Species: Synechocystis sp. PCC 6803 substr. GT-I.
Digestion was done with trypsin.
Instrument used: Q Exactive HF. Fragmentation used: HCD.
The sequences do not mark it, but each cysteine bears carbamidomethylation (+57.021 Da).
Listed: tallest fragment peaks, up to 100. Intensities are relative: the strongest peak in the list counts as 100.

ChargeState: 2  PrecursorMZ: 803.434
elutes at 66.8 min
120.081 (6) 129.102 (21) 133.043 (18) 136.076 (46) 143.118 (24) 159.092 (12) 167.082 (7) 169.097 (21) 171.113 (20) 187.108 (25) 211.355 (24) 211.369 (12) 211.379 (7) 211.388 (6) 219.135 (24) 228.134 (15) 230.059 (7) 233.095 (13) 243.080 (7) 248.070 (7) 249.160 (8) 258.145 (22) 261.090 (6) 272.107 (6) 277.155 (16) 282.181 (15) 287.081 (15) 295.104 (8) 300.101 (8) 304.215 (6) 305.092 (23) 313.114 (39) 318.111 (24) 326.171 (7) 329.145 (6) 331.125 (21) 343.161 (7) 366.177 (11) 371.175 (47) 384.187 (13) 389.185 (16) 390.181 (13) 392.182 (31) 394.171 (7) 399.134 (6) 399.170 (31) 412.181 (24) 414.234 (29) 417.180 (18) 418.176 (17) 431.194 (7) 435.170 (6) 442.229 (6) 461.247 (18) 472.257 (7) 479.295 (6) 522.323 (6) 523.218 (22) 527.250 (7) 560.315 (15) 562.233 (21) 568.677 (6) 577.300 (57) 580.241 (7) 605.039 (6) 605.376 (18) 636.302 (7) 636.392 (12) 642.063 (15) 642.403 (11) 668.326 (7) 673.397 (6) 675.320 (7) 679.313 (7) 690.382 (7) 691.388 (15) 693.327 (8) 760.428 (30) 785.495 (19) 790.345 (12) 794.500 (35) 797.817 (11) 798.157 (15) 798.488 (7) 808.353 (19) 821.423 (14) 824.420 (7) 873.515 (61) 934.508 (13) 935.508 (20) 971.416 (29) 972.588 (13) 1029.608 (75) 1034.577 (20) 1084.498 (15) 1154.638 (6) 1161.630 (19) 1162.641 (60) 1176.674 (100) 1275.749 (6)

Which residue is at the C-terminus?
Arginine [R].

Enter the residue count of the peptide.
The peptide is 15 residues long.

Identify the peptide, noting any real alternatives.
ENSVFGVLSLVTGQR [secure]

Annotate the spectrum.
{"461.247": "y(4)", "560.315": "y(5)", "673.397": "y(6)", "760.428": "y(7)", "873.515": "y(8)", "972.588": "y(9)", "1029.608": "y(10)", "1176.674": "y(11)", "1275.749": "y(12)", "331.125": "b(3)", "313.114": "b(3)-H2O", "412.181": "b(4)-H2O", "258.145": "internal VTG", "120.081": "Imm-F"}
Likely also present: EMGVYLDYICSGLS (2+), giving y(2) 219.135, b(2) 261.090, b(3) 318.111, b(4) 417.180, y(5) 523.218, b(5) 580.241, y(6) 636.302, b(6) 693.327, b(7) 808.353, b(8) 971.416, b(9) 1084.498